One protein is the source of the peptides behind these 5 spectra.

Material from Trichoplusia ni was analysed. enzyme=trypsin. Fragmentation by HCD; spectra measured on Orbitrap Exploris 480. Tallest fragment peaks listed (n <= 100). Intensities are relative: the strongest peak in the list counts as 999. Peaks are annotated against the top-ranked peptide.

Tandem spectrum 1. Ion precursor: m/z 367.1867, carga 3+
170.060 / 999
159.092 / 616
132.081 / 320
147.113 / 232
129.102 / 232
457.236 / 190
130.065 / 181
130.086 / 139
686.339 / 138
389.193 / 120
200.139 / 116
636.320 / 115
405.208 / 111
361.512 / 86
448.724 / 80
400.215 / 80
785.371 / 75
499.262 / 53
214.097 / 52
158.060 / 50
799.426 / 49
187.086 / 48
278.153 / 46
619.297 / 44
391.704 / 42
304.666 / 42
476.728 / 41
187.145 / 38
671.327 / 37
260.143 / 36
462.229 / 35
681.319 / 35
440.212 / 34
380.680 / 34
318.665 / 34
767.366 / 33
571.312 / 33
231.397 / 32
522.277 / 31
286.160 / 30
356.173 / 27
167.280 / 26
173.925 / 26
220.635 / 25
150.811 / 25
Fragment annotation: 147.113: y1 +K, 278.153: y2 +M, 571.312: y4 +RH, 286.160: y4^2+, 686.339: y5 +D, 799.426: y6 +L, 400.215: y6^2+, 457.236: y7^2+ +N, 129.102: y1-H2O, 130.086: y1-NH3, 260.143: y2-H2O, 391.704: y6-NH3^2+, 448.724: y7-NH3^2+, 361.512: precursor-NH3^3+, 499.262: int NLDR, 522.277: int LDRH, 159.092: imm W
Ranking:
1) WNLDRHMK - 0.99

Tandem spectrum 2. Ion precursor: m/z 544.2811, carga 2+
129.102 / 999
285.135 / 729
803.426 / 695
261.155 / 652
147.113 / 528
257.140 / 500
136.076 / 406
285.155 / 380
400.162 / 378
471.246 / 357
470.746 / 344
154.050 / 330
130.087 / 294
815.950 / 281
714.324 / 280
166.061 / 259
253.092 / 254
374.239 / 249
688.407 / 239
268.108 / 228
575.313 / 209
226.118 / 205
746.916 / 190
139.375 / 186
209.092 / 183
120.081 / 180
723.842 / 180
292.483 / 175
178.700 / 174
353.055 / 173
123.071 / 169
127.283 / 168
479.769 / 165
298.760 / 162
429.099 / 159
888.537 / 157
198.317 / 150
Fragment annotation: 147.113: y1 +K, 261.155: y2 +N, 374.239: y3 +I, 575.313: y5 +SN, 803.426: y7 +DL, 470.746: y8^2+ +H, 285.135: b2 +FH, 400.162: b3 +D, 714.324: b6 +LSN, 129.102: y1-H2O, 130.087: y1-NH3, 257.140: a2, 253.092: int HD, 120.081: imm F, 471.246: y8^2+ iso1
Ranking:
1) FHDLSNINK - 0.99

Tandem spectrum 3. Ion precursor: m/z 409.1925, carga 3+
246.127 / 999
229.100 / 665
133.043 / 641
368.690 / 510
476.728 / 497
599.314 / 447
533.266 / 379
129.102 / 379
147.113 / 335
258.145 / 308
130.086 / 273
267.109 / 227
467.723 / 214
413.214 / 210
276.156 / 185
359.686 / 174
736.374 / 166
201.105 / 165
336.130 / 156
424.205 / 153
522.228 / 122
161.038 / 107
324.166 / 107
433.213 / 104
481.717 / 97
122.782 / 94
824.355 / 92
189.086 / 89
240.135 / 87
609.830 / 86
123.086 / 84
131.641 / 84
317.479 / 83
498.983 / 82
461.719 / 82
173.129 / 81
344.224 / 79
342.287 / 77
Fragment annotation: 147.113: y1 +K, 276.156: y2 +E, 413.214: y3 +H, 599.314: y5 +SV, 736.374: y6 +H, 368.690: y6^2+, 433.213: y7^2+ +E, 476.728: y8^2+ +S, 533.266: y9^2+ +L, 129.102: y1-H2O, 130.086: y1-NH3, 258.145: y2-H2O, 359.686: y6-H2O^2+, 424.205: y7-H2O^2+, 467.723: y8-H2O^2+, 133.043: a1, 246.127: a2, 267.109: int EH, 324.166: int HSV
Ranking:
1) C[Carbamidomethyl]LSEHSVHEK - 0.99

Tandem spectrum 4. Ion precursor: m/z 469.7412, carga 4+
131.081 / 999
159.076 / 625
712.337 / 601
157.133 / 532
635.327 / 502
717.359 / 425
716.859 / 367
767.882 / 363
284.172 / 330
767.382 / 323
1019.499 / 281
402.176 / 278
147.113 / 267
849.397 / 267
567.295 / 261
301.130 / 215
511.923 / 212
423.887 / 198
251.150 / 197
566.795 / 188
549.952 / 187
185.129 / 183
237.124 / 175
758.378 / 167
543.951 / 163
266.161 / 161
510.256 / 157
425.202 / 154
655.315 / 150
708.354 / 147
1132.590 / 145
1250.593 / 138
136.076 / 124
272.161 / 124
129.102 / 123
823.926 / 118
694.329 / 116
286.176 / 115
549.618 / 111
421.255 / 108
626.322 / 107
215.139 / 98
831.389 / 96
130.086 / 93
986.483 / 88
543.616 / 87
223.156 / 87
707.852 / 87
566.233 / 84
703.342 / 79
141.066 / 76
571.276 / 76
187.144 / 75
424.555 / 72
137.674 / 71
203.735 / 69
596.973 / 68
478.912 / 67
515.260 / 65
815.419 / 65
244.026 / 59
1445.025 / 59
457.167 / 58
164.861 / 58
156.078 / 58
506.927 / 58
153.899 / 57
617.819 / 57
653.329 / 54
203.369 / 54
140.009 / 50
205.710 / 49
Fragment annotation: 147.113: y1 +K, 284.172: y2 +H, 655.315: y6, 712.337: y7 +G, 849.397: y8 +H, 425.202: y8^2+, 1019.499: y10 +GL, 510.256: y10^2+, 1132.590: y11 +L, 566.795: y11^2+, 635.327: y12^2+ +H, 423.887: y12^3+, 716.859: y13^2+ +Y, 767.382: y14^2+ +T, 511.923: y14^3+, 823.926: y15^2+ +L, 549.618: y15^3+, 159.076: b2 +AS, 129.102: y1-H2O, 130.086: y1-NH3, 266.161: y2-H2O, 694.329: y7-H2O, 831.389: y8-H2O, 626.322: y12-H2O^2+, 707.852: y13-H2O^2+, 758.378: y14-H2O^2+, 141.066: b2-H2O, 131.081: a2, 157.133: int AL-CO, 185.129: int AL, 187.144: int LT-CO, 215.139: int LT, 223.156: int HL-CO, 251.150: int HL, 272.161: int SAL, 286.176: int ALT, 301.130: int YH, 402.176: int TYH, 421.255: int HLGL, 515.260: int LTYH, 136.076: imm Y, 549.952: y15^3+ iso1, 567.295: y11^2+ iso1, 708.354: y13-H2O^2+ iso1, 717.359: y13^2+ iso1, 767.882: y14^2+ iso1
Ranking:
1) ASALTYHLGLHGGQGEHK - 0.99

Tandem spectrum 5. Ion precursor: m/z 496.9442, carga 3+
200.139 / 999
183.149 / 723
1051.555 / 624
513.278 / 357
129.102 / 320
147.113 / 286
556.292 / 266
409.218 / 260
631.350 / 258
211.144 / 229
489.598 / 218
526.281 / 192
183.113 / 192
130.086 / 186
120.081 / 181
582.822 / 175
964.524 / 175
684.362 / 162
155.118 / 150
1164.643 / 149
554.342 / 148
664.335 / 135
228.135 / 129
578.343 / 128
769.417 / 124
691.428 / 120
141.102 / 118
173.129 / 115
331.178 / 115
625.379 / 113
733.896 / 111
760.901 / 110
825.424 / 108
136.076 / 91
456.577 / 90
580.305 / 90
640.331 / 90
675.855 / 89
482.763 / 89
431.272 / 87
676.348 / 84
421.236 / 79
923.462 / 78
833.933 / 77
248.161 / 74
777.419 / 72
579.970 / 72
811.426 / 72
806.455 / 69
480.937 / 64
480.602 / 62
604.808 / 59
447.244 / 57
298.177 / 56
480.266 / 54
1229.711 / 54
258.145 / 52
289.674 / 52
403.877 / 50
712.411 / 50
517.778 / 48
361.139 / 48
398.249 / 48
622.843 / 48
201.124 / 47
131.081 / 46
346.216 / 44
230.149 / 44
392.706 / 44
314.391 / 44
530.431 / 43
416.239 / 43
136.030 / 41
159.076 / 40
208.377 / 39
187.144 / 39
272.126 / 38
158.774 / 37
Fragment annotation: 147.113: y1 +K, 431.272: y3 +QR, 578.343: y4 +F, 289.674: y4^2+, 691.428: y5 +L, 346.216: y5^2+, 806.455: y6 +D, 964.524: y8 +GT, 482.763: y8^2+, 1051.555: y9 +S, 526.281: y9^2+, 1164.643: y10 +L, 582.822: y10^2+, 631.350: y11^2+ +P, 421.236: y11^3+, 228.135: b2 +NI, 129.102: y1-H2O, 130.086: y1-NH3, 622.843: y11-NH3^2+, 200.139: a2, 258.145: int LSG, 298.177: int PLS, 361.139: int SGTD, 120.081: imm F
Ranking:
1) NIPLSGTDLFQRK - 0.99

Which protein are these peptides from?
Zinc finger protein 91-like isoform X1 (LOC113500940, A0A7E5WAF0).